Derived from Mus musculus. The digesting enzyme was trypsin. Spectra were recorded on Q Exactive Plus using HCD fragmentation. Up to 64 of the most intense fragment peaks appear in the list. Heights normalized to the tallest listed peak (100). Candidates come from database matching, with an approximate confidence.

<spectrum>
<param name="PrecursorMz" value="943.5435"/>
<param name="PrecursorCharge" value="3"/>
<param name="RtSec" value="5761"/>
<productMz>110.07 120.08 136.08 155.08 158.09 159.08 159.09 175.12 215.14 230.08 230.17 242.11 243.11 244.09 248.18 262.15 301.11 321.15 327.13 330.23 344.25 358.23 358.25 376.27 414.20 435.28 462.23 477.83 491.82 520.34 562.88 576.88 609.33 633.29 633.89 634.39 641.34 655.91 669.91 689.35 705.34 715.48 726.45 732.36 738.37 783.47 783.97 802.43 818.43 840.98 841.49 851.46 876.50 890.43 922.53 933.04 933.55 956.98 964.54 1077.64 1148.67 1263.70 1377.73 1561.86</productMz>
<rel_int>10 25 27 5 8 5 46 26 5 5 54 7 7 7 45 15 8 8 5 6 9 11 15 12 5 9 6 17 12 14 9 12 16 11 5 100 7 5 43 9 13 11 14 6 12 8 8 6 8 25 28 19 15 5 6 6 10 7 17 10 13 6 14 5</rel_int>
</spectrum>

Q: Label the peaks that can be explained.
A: {"175.12": "y1", "609.33": "y5", "738.37": "y6", "851.46": "y7", "964.54": "y8", "1077.64": "y9", "1148.67": "y10", "1263.70": "y11", "1377.73": "y12", "1561.86": "y14", "358.23": "b1", "715.48": "b2", "358.25": "b2²⁺", "435.28": "b4²⁺", "491.82": "b5²⁺", "520.34": "b6²⁺", "576.88": "b7²⁺", "634.39": "b8²⁺", "669.91": "b9²⁺", "726.45": "b10²⁺", "783.47": "b11²⁺", "840.98": "b12²⁺", "876.50": "b13²⁺", "933.04": "b14²⁺", "158.09": "y1-NH3", "321.15": "y2-NH3", "330.23": "a1", "155.08": "int(PG)", "159.08": "int(AS)", "230.08": "int(ND)", "301.11": "int(NDA)", "414.20": "int(DAIN)", "136.08": "imm Y", "230.17": "cleaved tag", "783.97": "b11²⁺ M+1", "841.49": "b12²⁺ M+1", "933.55": "b14²⁺ M+1"}

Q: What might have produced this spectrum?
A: (tmt)-QK(tmt)PGIGLDAINDALLLEASIYR
How sure: 99%
Lower-ranked matches: n/a

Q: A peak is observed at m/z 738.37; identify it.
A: The ion observed at m/z 738.37 is y6. It represents the last 6 residues (EASIYR), charge 1+.

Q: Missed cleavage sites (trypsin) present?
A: Zero.

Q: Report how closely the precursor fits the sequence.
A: Using the theoretical m/z of 943.5477, one obtains an error of -4.5 ppm.

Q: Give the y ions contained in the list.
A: y1, y5, y6, y7, y8, y9, y10, y11, y12 and y14.